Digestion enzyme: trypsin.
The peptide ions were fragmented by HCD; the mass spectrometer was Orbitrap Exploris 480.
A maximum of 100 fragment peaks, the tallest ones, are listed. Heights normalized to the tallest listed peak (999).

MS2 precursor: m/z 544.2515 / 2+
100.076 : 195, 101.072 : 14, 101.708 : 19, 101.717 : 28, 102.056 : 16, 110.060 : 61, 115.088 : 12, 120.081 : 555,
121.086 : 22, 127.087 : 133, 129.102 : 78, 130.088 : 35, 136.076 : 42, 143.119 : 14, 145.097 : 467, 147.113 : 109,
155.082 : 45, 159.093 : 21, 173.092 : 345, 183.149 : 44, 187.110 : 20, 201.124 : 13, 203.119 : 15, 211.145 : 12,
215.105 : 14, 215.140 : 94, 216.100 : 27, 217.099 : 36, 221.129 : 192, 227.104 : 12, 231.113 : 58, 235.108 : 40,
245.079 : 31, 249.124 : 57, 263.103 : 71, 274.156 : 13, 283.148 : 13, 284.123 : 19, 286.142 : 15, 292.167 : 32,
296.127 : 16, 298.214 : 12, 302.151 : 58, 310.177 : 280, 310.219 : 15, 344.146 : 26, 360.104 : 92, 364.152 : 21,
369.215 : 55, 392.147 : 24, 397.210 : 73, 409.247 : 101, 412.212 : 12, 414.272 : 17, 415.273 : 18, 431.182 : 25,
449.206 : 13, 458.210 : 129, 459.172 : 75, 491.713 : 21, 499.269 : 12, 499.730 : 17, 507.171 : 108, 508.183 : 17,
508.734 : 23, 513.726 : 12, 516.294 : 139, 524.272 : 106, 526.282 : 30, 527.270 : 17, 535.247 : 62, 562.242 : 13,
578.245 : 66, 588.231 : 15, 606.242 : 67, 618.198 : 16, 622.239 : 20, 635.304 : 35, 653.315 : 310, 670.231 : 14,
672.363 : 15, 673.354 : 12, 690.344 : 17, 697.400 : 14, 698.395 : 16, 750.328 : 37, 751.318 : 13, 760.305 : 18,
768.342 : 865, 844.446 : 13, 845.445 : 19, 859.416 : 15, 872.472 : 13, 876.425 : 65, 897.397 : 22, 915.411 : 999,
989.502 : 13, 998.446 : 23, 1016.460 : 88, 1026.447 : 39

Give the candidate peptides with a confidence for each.
ATFDEDVYK - confident, 99%

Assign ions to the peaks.
imm. E: 102.056
imm. F: 120.081
imm. F M+1: 121.086
y1-H2O: 129.102
y1-NH3: 130.088
imm. Y: 136.076
a2: 145.097
y1: 147.113
b2-H2O: 155.082
b2: 173.092
int(DV-CO): 187.110
int(DV): 215.105
int(TF-CO): 221.129
int(TF-H2O): 231.113
int(FD-CO): 235.108
int(DE): 245.079
int(TF): 249.124
int(FD): 263.103
a3: 292.167
b3-H2O: 302.151
y2: 310.177
int(EDV): 344.146
int(DED): 360.104
int(TFD): 364.152
int(FDE): 392.147
y3: 409.247
y7-H2O(2+): 449.206
y7(2+): 458.210
int(DEDV): 459.172
y8-H2O(2+): 499.730
int(FDED): 507.171
y8(2+): 508.734
y4: 524.272
prec-H2O(2+): 535.247
y5-H2O: 635.304
y5: 653.315
y6-H2O: 750.328
y6-NH3: 751.318
y6: 768.342
y7-H2O: 897.397
y7: 915.411
y8-H2O: 998.446
y8: 1016.460

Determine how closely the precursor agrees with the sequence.
Compared with the calculated m/z (544.2508), the error amounts to +1.4 ppm.

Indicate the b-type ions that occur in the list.
b2.